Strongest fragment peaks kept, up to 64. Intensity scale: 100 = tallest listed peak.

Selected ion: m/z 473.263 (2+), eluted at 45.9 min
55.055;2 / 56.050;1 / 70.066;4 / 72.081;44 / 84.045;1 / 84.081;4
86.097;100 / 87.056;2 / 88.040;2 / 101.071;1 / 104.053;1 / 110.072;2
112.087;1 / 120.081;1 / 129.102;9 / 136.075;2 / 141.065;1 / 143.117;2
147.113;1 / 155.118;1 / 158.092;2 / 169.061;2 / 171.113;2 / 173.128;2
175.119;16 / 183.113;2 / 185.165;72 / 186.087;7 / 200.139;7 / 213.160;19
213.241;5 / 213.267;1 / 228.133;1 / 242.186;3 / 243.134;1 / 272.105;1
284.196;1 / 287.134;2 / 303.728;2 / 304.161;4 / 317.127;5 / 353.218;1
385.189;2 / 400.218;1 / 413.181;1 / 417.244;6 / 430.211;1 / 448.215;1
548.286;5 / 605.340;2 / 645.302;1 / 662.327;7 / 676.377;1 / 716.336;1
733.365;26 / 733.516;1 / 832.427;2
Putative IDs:
#1 LVANMIER (99%)
Theoretical neutral mass: 944.5113 Da; Backbone bonds with an ion: 7 of 7; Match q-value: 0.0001; Source protein: Ribose-phosphate pyrophosphokinase (prsA, A0A3F3HGJ3); Precursor neutral mass: 944.511 Da; Order not shown by the fragments: none
Peak labels: y1 at 175.119, y2 at 304.161, y3 at 417.244, y4 at 548.286, y5 at 662.327, y6 at 733.365, y7 at 832.427, b2 at 213.160, b3 at 284.196, y1-NH3 at 158.092, y2-NH3 at 287.134, y3-NH3 at 400.218, y5-NH3 at 645.302, y6-NH3 at 716.336, a2 at 185.165, int(VA-CO) at 143.117, int(VA) at 171.113, int(AN) at 186.087, int(IE) at 243.134, int(ANM) at 317.127, int(ANMI) at 430.211, imm(V) at 72.081, imm(E-H2O) at 84.045, imm(L/I) at 86.097, imm(N) at 87.056, imm(M) at 104.053, imm(R-NH3) at 112.087

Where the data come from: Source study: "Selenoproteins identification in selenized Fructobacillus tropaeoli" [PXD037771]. The analysed material came from Fructobacillus tropaeoli. Cleaved with trypsin. Acquisition details: instrument Q Exactive HF, fragmentation HCD.